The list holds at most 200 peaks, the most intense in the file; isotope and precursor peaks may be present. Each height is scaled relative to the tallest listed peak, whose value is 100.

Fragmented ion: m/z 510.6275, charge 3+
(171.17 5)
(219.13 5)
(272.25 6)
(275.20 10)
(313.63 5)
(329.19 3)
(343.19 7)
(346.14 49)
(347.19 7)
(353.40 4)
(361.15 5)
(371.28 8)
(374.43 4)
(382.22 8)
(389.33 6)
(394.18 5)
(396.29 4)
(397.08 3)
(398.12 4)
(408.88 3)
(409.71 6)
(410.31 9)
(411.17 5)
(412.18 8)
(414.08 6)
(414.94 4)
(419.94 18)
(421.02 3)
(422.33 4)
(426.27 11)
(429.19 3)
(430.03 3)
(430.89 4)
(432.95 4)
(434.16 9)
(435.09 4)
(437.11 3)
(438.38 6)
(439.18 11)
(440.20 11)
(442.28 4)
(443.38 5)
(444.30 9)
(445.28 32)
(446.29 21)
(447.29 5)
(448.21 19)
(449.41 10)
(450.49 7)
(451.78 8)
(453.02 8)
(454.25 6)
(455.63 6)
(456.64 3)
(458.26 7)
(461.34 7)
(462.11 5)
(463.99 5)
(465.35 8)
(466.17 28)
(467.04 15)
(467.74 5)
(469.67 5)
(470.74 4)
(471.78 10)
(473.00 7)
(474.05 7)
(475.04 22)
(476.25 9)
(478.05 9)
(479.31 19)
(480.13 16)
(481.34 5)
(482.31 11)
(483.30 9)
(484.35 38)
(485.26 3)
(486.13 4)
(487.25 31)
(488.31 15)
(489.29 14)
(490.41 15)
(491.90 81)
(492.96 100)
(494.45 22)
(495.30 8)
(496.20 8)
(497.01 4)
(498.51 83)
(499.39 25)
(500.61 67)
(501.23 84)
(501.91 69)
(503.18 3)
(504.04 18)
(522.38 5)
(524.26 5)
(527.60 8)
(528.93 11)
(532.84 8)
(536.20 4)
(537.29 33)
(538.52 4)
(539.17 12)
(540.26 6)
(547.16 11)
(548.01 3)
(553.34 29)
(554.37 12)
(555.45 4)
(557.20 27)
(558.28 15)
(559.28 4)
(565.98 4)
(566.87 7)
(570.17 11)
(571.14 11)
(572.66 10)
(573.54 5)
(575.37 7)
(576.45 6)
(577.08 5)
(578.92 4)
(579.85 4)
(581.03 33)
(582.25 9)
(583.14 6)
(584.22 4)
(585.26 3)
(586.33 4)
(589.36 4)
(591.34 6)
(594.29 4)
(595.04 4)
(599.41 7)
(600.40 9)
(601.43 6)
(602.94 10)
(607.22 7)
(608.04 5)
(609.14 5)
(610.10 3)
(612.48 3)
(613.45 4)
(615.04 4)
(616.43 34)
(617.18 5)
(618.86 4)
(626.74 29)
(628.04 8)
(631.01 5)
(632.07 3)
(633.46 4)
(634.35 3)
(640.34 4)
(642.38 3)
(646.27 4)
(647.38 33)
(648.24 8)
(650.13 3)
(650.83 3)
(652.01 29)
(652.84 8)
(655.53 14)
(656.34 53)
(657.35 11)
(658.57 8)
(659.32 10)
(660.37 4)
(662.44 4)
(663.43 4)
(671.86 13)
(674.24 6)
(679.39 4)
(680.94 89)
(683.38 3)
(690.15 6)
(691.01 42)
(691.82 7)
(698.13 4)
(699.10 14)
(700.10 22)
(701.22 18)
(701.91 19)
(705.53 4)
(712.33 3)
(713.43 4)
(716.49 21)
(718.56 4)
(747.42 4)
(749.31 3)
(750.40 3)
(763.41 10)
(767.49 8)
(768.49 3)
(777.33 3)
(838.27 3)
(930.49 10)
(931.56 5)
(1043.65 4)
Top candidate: KVAVGGSPAYIPDKK
ID confidence: 0.99
Modified residues: none
Formula: C70H116N18O20
Calculated mass: 1528.8613 Da
Mass error: -0.4 ppm
Cleavages seen: 7 of 14
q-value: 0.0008
From protein: non-specific serine/threonine protein kinase (Mut9, Q8W1K7)
Position in protein: 122-136
Taxon: Chlamydomonas reinhardtii
Order not shown by the fragments: K1-V2, V4-S7, P8-A9, P12-D13
Peak annotations: 275.20 = y2 | 466.17 = y8(2+) or b10(2+) | 487.25 = y4 | 599.41 = b7 | 600.40 = y5 | 616.43 = y12(2+) | 652.01 = y13(2+) | 763.41 = y6 | 767.49 = b9 | 768.49 = b9 13C | 930.49 = b10 | 1043.65 = b11

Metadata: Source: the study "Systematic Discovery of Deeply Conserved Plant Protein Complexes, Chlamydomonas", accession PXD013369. In terms of species, the sample is from Chlamydomonas reinhardtii. Recorded for this sample: run type: fraction series; material: whole cells; fraction: 50. The proteins underwent trypsin digestion. Fragmentation = CID. Fragment tolerance: 0.5 m/z.